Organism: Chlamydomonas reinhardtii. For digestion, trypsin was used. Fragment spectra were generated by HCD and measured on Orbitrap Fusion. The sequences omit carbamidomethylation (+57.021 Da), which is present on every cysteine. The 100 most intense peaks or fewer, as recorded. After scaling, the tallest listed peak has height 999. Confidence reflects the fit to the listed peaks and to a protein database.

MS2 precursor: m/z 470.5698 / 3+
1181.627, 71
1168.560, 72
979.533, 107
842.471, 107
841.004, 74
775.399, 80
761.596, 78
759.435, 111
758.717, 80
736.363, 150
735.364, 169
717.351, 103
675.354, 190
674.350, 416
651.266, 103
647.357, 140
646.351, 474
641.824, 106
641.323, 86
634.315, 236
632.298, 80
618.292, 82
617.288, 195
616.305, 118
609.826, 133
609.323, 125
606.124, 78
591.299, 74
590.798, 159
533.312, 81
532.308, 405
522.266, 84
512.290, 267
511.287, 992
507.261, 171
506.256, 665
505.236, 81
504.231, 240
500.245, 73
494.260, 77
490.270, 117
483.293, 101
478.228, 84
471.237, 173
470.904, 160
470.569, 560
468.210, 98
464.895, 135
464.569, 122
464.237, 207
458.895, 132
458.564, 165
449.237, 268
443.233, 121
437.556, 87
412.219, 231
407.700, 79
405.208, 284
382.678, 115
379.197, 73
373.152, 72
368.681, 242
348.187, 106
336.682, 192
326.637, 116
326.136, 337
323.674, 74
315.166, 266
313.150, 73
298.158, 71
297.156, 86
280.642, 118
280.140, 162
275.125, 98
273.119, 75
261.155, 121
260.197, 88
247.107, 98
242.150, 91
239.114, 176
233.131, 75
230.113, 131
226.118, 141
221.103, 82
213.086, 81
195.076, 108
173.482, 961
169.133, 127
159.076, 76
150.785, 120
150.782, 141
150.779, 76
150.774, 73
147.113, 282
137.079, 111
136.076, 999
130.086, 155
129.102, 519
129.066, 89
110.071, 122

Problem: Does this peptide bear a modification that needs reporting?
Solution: Yes. Modification entry: oxidation on M6.

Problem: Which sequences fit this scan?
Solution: GATHHM(ox)INGTNLK
Probability correct: 0.99
Alternatives: none in contention

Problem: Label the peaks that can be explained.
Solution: 110.071 -> imm H; 129.066 -> b2; 129.102 -> y1-18; 130.086 -> y1-17; 147.113 -> y1; 230.113 -> b3; 260.197 -> y2; 273.119 -> int NGT; 315.166 -> y6-17^2; 326.136 -> b6^2; 326.637 -> b6^2 isotope; 382.678 -> b7^2; 449.237 -> p-64^3; 464.895 -> p-17^3; 468.210 -> b9^2; 470.569 -> p^3; 470.904 -> p^3 isotope; 471.237 -> p^3 2nd isotope; 490.270 -> y9-64^2; 504.231 -> b5; 505.236 -> b5 isotope; 522.266 -> y9^2; 532.308 -> y5; 533.312 -> y5 isotope; 590.798 -> y10^2; 591.299 -> y10^2 isotope; 609.323 -> y11-64^2; 609.826 -> y11-64^2 isotope; 632.298 -> b12^2; 641.323 -> y11^2; 641.824 -> y11^2 isotope; 646.351 -> y6; 647.357 -> y6 isotope; 651.266 -> b6; 759.435 -> y7; 842.471 -> y8-64; 979.533 -> y9-64
Probably mixed in: KGEPVYTQTGSNK, charge 3, m/z 470.24; its peaks: 261.155 -> y2; 348.187 -> y3; 405.208 -> y4; 412.219 -> b4; 506.256 -> y5; 511.287 -> b5; 634.315 -> y6; 674.350 -> b6; 735.364 -> y7; 775.399 -> b7